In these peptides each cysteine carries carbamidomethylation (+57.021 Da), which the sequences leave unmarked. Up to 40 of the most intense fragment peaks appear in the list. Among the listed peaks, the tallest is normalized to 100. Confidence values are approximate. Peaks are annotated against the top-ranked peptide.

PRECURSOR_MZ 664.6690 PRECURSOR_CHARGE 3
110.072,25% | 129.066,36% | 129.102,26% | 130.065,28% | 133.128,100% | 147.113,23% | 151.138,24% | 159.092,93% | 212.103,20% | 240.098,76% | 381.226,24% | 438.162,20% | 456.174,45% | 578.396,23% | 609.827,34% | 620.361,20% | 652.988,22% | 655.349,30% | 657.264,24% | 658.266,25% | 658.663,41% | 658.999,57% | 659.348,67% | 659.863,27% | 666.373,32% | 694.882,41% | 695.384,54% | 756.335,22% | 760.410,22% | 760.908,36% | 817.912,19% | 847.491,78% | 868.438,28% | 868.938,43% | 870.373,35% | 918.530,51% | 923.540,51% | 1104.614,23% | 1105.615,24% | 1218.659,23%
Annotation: 110.072: H immonium | 129.066: int. AG | 129.102: y1-H2O | 147.113: y1 | 159.092: W immonium | 240.098: b2-NH3 | 456.174: b4-NH3 | 609.827: y11 2+ | 620.361: y5 | 657.264: b6-H2O | 658.663: precursor-H2O 3+ | 658.999: precursor-NH3 3+ | 694.882: y13 2+ | 695.384: y13 2+ 13C | 756.335: b7-H2O | 760.410: y14 2+ | 760.908: y14 2+ 13C | 817.912: y15 2+ | 847.491: y8 | 868.438: y16 2+ | 868.938: y16 2+ 13C | 870.373: b8-H2O | 918.530: y9 | 1104.614: y10 | 1105.615: y10 13C | 1218.659: y11
Putative peptide: QQTDMAVNWAGGLHHAKK (prob. 0.99)
Modified residues: none | Calculated mass: 1990.9796 Da | Explained intensity: 67% | Bond coverage: 10 of 17 | Protein: Histone deacetylase 2 (HDAC2, Q92769) | Organism: Homo sapiens | Neutral mass: 1990.985 Da

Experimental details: Taxonomy: Homo sapiens. Recorded for this sample: extract: whole proteome; method: triplex SILAC (light/medium/heavy), basic reversed-phase fractionation, Q Exactive; silac mix: light DMSO, medium lenalidomide 1 uM, heavy lenalidomide 10 uM; fraction: 09. The peptides result from digestion with trypsin. Peptides were fragmented with HCD.